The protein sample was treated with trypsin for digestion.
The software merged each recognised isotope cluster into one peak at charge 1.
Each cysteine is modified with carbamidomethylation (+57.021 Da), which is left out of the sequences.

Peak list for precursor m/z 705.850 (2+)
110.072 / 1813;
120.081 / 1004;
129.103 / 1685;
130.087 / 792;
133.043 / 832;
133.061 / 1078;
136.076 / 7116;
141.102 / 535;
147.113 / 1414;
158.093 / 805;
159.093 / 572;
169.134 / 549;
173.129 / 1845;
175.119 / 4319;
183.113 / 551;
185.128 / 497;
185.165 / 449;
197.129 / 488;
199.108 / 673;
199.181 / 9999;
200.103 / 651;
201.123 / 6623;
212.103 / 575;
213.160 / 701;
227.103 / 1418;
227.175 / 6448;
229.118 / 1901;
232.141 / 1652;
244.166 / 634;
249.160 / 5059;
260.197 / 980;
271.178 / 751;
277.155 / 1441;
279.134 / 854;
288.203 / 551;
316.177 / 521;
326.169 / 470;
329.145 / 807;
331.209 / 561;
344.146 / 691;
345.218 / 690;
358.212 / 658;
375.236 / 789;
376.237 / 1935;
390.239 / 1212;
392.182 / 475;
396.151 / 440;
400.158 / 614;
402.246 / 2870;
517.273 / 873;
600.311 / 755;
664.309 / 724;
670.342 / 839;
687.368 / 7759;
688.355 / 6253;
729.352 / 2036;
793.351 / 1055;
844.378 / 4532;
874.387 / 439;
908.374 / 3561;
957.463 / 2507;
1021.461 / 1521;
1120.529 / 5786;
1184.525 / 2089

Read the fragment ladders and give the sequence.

For the precursor at m/z 705.850 in charge state 2+, the neutral mass is 1409.685 Da.

Reading the y ions from the C-terminus, with water plus a proton (19.018) as the start:
y1 175.119: +156.101 = R
y2 232.141: +57.022 = G
y3 331.209: +99.068 = V
y4 402.246: +71.037 = A
y5 517.273: +115.027 = D
y6 664.309: +147.036 = M(+15.99)
y7 793.351: +129.042 = E
y8 908.374: +115.023 = D
y9 1021.461: +113.087 = L/I
y10 1184.525: +163.064 = Y
Gap from the last y ion to MH+: 226.17 = tentatively L/I + L/I

The b series goes from the N-terminus, and its starting value is a proton (1.007):
b2 227.175: +226.168 = tentatively L/I + L/I
b3 390.239: +163.064 = Y

Combined: <226.168>YLDEM(ox)DAVGR. These steps give only the mass of each gap. Read L as L or I.

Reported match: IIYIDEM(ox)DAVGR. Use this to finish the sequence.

II accounts for the 226.168 gap (calc. 226.168).
Its calculated mass is 1409.686 Da, and the precursor gives 1409.685.

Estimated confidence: 0.99
Fragment annotation:
| m/z | ion |
|---|---|
| 136.076 | imm. Y |
| 158.093 | y1-NH3 |
| 175.119 | y1 |
| 199.181 | a2 |
| 227.175 | b2 |
| 232.141 | y2 |
| 331.209 | y3 |
| 390.239 | b3 |
| 392.182 | internal YID |
| 402.246 | y4 |
| 517.273 | y5 |
| 600.311 | y6-CH4SO |
| 664.309 | y6 |
| 729.352 | y7-CH4SO |
| 793.351 | y7 |
| 844.378 | y8-CH4SO |
| 908.374 | y8 |
| 957.463 | y9-CH4SO |
| 1021.461 | y9 |
| 1120.529 | y10-CH4SO |
| 1184.525 | y10 |